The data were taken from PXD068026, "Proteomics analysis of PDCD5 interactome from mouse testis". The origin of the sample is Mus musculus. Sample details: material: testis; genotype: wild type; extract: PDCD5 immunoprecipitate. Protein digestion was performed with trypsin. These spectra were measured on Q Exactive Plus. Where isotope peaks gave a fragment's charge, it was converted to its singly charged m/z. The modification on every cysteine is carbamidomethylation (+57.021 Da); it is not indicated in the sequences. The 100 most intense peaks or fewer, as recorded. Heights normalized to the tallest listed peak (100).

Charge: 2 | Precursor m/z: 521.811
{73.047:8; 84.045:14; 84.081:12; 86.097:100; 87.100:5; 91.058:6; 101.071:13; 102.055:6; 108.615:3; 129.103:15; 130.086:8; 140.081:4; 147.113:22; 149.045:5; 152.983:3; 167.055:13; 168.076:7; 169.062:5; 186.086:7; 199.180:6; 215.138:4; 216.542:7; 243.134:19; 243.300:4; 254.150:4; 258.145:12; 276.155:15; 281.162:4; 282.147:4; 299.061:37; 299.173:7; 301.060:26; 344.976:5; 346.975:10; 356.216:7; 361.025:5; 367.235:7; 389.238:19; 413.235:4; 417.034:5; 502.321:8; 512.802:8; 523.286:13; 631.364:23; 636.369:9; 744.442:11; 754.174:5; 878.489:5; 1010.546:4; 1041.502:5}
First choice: QGLIEILEK
Estimated probability: 0.99
Explained intensity: 67% | Cleavages seen: 7 of 8 | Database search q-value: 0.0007 | Protein: Programmed cell death protein 5 (Pdcd5, P56812) | Location: 90-98 | Taxon: Mus musculus | Specificity: one end was not made by the enzyme | Residues whose order the peaks leave open: Q1-G2
Fragment annotation: immonium E-H2O (84.05); immonium K-NH3 (84.08); immonium L/I (86.10); immonium L/I isotope (87.10); a(1) (101.07); immonium E (102.06); y(1)-H2O (129.10); y(1)-NH3 (130.09); y(1) (147.11); b(2)-H2O (168.08); b(2)-NH3 (169.06); b(2) (186.09); int(IE-CO) (215.14); int(IE) (243.13); y(2)-H2O (258.15); y(2) (276.16); b(3)-H2O (281.16); b(3)-NH3 (282.15); b(3) (299.17); int(LIE) (356.22); y(3) (389.24); int(GLIE) (413.24); y(4) (502.32); precursor-H2O²⁺ (512.80); y(5) (631.36); b(6)-H2O (636.37); y(6) (744.44); b(8)-H2O (878.49)